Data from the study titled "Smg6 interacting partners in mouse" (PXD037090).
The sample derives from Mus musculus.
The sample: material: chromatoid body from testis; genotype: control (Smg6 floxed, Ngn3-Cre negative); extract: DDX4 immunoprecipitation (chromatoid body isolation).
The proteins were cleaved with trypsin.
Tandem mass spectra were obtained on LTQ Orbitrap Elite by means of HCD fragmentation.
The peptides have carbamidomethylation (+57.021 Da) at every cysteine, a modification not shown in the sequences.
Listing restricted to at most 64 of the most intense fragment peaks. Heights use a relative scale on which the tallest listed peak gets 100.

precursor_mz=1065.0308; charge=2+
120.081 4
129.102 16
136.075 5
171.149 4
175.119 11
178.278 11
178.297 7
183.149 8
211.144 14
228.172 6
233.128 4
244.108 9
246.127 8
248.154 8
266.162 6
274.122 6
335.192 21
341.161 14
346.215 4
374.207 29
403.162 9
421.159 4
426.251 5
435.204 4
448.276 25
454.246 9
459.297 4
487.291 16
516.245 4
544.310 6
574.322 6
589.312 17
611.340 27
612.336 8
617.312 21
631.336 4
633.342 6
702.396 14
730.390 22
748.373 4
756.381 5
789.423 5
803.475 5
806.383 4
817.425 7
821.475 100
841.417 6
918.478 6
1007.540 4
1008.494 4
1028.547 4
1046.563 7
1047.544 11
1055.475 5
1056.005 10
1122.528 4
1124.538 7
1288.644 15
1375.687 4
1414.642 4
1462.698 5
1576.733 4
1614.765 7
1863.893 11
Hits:
#1 HKSSLNSSPWSGLMALGNSR, high
Calculated mass: 2128.0484 Da; Error: -0.6 ppm; Bonds covered: 9 of 19; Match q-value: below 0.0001; Protein match: Dolichyl-diphosphooligosaccharide--protein glycosyltransferase subunit STT3B (Stt3b, Q3TDQ1); Position in protein: 11-30; Neutral mass: 2128.047 Da; Order not shown by the fragments: H1-K2, S3-L5, P9-W10, G12-L13, M14-S19
Peaks accounted for: 175.119 y(1), 748.373 y(7), 918.478 y(9), 1288.644 y(12), 1375.687 y(13), 1462.698 y(14), 1576.733 y(15), 1863.893 y(18), 266.162 b(2), 841.417 b(8), 1124.538 b(10), 248.154 b(2)-H2O